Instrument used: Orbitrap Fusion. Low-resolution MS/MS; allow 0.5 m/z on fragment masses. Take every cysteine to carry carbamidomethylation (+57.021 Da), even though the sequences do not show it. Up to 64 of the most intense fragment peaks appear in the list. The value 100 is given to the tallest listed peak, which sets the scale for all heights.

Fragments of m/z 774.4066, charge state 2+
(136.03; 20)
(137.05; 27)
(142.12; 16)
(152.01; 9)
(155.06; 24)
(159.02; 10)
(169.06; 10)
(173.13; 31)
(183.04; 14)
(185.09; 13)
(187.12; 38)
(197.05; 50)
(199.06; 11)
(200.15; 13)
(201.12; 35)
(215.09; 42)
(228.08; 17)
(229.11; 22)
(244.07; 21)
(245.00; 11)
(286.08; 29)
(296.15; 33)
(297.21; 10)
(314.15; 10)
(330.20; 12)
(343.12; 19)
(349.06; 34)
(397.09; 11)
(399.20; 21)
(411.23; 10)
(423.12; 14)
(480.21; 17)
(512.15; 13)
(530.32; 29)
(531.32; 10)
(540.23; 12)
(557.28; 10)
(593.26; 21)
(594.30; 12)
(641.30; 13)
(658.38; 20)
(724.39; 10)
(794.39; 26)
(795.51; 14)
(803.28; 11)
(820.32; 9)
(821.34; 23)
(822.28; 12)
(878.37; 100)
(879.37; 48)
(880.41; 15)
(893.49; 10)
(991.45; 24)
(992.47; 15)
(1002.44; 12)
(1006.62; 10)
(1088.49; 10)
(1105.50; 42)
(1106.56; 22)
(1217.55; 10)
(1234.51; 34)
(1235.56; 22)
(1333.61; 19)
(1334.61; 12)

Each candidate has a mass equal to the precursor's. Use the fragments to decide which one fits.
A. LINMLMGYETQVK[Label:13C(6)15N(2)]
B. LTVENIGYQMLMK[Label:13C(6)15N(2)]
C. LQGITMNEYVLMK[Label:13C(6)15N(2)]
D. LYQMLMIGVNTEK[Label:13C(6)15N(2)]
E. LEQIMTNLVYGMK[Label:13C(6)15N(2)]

B, namely LTVENIGYQMLMK[Label:13C(6)15N(2)]. Matched b and y ions stand at 1 for A, 15 for B, 3 for C, 2 for D and 3 for E.

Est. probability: 99%
Fragment annotation:
mz,ion
136.03,Imm-Y
137.05,y1-H2O
155.06,y1
187.12,a2
197.05,b2-H2O
215.09,b2
286.08,y2
296.15,b3-H2O
314.15,b3
399.20,y3
411.23,y6++
512.15,y4-H2O
530.32,y4
531.32,y4 isotope
540.23,b5-NH3
557.28,b5
641.30,y5-NH3
658.38,y5
821.34,y6
822.28,y6 isotope
878.37,y7
879.37,y7 isotope
991.45,y8
992.47,y8 isotope
1088.49,y9-NH3
1105.50,y9
1106.56,y9 isotope
1217.55,y10-NH3
1234.51,y10
1235.56,y10 isotope
1333.61,y11
1334.61,y11 isotope